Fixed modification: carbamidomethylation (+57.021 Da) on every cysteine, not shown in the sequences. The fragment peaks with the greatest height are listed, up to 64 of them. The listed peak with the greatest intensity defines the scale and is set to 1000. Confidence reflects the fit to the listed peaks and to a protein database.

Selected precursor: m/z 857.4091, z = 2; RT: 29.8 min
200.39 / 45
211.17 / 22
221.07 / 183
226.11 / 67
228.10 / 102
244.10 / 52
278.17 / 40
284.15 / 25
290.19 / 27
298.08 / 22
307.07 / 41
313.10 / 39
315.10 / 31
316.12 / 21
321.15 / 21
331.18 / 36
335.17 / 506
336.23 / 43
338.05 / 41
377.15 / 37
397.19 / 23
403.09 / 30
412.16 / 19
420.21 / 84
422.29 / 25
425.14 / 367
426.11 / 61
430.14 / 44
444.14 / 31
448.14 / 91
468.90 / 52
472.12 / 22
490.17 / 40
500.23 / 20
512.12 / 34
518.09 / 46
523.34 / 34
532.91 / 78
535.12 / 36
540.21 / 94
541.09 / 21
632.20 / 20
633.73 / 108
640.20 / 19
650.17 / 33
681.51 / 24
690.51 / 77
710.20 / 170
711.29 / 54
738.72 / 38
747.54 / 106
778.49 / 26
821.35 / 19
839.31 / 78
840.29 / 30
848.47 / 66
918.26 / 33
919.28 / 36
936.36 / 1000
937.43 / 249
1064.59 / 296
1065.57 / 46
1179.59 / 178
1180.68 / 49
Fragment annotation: 338.05 -> y2; 425.14 -> y3; 540.21 -> y4; 710.20 -> y6; 839.31 -> y7; 936.36 -> y8; 1064.59 -> y9; 1179.59 -> y10; 633.73 -> y11++; 747.54 -> y13++; 221.07 -> b2; 335.17 -> b3; 448.14 -> b4; 535.12 -> b5; 650.17 -> b6; 321.15 -> y2-NH3; 821.35 -> y7-H2O; 919.28 -> y8-NH3; 430.14 -> b4-H2O; 518.09 -> b5-NH3; 632.20 -> b6-H2O; 307.07 -> a3; 420.21 -> a4 or y7++; 848.47 -> precursor-H2O++; 426.11 -> y3 iso1; 541.09 -> y4 iso1; 711.29 -> y6 iso1; 840.29 -> y7 iso1; 937.43 -> y8 iso1; 1065.57 -> y9 iso1; 1180.68 -> y10 iso1
Ranked matches:
- GYNLSDKPEGIDSYR [confident]
Formula: C74H112N20O27 | Precursor mass error: +1.8 ppm | Explained intensity: 77% | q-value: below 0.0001 | Neutral mass: 1712.804 Da | Stretches of unproven order: G1-Y2, G10-I11, Y14-R15

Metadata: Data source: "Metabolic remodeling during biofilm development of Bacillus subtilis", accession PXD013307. Species: Bacillus subtilis subsp. subtilis NCIB 3610 = ATCC 6051 = DSM 10. The sample: strain: NCIB 3610; material: pellicle biofilm cells; time: 28 h. Proteins were subjected to digestion with trypsin. Fragmentation type: HCD. Expect fragment mass errors of up to 0.5 m/z.